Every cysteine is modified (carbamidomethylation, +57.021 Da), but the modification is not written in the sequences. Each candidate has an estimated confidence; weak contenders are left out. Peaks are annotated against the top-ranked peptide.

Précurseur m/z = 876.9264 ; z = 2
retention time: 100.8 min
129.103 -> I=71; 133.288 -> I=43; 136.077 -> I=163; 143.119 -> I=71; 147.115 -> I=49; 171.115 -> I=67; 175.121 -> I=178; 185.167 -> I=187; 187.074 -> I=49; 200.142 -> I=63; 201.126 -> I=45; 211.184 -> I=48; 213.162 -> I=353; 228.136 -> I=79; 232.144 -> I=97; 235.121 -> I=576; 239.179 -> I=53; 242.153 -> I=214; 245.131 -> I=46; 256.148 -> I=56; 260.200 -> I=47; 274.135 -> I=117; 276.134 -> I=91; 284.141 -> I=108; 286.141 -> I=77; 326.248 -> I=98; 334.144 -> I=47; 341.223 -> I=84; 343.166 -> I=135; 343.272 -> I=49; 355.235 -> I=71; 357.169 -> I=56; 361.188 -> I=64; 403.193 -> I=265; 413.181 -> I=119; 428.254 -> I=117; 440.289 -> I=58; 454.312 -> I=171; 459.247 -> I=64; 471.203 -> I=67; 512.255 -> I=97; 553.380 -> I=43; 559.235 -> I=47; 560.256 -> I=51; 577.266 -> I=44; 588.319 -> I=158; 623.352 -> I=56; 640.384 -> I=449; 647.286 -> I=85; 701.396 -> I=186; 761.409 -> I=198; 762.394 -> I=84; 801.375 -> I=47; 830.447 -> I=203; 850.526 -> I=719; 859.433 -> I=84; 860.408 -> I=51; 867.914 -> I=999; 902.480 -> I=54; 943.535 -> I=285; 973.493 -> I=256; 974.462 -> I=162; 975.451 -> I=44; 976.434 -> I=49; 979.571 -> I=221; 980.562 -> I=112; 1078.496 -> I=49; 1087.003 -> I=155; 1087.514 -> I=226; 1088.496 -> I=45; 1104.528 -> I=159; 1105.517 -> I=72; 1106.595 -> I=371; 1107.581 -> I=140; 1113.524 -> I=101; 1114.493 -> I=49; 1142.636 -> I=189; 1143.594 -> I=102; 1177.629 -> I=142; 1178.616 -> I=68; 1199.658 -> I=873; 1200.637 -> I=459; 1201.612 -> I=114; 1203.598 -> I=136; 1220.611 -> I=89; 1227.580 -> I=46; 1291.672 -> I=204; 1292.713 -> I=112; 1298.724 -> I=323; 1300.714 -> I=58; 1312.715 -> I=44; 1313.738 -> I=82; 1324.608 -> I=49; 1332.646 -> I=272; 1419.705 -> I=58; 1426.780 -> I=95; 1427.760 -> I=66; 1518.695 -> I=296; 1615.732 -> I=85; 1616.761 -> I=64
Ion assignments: 867.914 -> parent-H2O^2, 235.121 -> b2, 1518.695 -> y11, 1332.646 -> y10, 403.193 -> b3-H2O, 973.493 -> y7, 1087.514 -> b9-H2O, 761.409 -> y5, 175.121 -> y1, 136.077 -> immonium Y, 1104.528 -> y8, 1203.598 -> y9, 512.255 -> int. PWEV, 1105.517 -> b9
Best match: HPWEVMPDLYFYR (0.99)
Modified residues: none
Molecular formula: C85H113N19O20S
Precursor error: +14.4 ppm
Intensity explained: 27%
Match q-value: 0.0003
Stretches of unproven order: H1-P2, P7-D8, Y10-Y12

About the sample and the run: This one is from Homo sapiens. Conditions of this sample: strain: HK-2; material: cells; treatment: sodium oxalate. The proteins were cleaved with trypsin. Instrument used: Q Exactive. Fragmentation used: HCD.